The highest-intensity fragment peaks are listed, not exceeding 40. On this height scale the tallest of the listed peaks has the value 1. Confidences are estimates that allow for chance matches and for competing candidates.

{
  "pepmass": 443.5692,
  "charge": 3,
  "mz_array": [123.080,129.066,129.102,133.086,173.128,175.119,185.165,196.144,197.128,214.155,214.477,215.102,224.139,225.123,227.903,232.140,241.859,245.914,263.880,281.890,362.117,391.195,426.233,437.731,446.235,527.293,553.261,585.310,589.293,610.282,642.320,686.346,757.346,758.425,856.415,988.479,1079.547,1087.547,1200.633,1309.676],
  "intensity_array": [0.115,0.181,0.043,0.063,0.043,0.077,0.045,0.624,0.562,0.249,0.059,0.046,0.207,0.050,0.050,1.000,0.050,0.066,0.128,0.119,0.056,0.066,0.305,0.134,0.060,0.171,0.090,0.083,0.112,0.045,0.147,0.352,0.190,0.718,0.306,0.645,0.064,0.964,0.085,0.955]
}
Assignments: y1 at 175.12 | y2 at 232.14 | y4 at 446.24 | y7 at 758.43 | y9 at 988.48 | y10 at 1087.55 | y11 at 1200.63 | y5-NH3 at 585.31 | b2-H2O at 224.14 | b2-NH3 at 225.12 | b5-H2O at 553.26 | b6-H2O at 610.28 | b10-H2O at 1079.55 | a2 at 214.16 | int VD at 215.10
Candidates, best first: {"QIVDDGVRVDGR": "secure, 99%"}
PTMs: none | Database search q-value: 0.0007 | Protein match: Polyribonucleotide nucleotidyltransferase (pnp, P72659) | Residues: 317-328

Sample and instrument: Derived from Synechocystis sp. PCC 6803. High-density culture, rhamnose induction 24 h, bead lysis, DDM solubilisation, anti-FLAG M2 co-IP, FLAG peptide elution; Lys-C/trypsin digestion, StageTip cleanup; EASY-nLC 1200 C18 36 min gradient, Q Exactive HF DDA top7 HCD. Sample details: strain: PCC 6803 wild type; material: cells; genotype: wild type carrying rhamnose-inducible FLAG-tagged protein plasmid; medium: CD medium, high-density cultivation; time: 24 h after rhamnose induction; extract: anti-FLAG co-immunoprecipitation eluate. The peptides come from proteins digested with trypsin. Which instrument? Q Exactive HF. Note that fragments of known charge are reported as if singly charged.